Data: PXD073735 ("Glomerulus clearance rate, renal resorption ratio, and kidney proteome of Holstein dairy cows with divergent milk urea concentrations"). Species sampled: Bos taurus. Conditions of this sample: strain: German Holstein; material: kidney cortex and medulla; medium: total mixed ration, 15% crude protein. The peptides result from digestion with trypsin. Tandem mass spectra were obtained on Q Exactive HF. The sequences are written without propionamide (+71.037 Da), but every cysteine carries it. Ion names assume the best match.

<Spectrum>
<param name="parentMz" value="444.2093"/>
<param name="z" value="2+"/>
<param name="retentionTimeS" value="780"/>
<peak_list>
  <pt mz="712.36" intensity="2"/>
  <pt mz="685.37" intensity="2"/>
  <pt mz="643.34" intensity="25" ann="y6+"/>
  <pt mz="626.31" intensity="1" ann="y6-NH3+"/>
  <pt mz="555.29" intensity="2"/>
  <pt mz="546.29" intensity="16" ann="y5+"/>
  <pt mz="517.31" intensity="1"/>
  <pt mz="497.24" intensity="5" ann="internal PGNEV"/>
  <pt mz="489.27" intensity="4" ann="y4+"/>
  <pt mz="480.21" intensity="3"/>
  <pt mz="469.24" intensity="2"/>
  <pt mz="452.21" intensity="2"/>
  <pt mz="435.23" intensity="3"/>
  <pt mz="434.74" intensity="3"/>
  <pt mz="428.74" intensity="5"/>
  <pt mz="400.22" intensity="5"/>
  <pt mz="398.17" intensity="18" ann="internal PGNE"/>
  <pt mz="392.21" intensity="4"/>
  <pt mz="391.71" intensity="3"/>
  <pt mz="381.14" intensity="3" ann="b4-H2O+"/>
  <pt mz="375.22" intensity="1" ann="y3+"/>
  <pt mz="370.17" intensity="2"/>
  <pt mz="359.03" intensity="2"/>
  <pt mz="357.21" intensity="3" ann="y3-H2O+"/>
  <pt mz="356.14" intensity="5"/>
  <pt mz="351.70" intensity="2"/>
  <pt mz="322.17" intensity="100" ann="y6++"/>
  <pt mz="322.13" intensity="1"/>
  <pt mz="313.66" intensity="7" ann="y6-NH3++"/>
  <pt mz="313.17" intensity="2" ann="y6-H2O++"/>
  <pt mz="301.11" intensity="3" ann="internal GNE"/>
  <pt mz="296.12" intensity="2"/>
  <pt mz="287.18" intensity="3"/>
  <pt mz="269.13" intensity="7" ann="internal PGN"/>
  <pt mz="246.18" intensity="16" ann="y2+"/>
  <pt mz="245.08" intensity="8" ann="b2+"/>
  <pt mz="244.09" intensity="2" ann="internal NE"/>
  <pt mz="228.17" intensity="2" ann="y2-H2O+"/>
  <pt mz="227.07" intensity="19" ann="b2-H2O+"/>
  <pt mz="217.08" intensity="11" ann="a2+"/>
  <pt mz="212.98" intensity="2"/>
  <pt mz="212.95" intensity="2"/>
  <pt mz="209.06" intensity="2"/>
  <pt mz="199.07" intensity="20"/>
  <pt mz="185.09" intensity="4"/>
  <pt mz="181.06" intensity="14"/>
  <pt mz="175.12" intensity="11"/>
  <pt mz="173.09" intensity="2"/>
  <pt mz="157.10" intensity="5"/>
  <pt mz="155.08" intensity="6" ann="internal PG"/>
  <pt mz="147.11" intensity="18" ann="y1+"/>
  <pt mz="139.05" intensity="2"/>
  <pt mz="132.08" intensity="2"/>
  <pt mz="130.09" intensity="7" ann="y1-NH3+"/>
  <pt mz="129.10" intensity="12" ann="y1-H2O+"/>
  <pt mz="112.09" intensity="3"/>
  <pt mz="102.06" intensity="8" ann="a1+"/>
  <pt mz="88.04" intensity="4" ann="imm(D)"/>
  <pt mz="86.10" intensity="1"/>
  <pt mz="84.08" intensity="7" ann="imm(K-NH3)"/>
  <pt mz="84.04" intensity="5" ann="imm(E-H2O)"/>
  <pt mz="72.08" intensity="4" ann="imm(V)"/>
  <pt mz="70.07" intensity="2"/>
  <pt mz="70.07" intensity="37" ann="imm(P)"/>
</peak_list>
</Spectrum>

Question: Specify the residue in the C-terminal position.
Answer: Lysine, K.

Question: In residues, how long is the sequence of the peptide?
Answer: Number of residues: 8.

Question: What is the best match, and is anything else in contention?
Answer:
  EDPGNEVK - confident

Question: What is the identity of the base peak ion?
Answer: The peak at m/z 322.17 is the ion y6++, which here means the last 6 residues (PGNEVK), charge 2+.

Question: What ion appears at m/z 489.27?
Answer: m/z 489.27 is assigned as y4+, that is, the last 4 residues (NEVK), charge 1+.

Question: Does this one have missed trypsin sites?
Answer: Count: 0.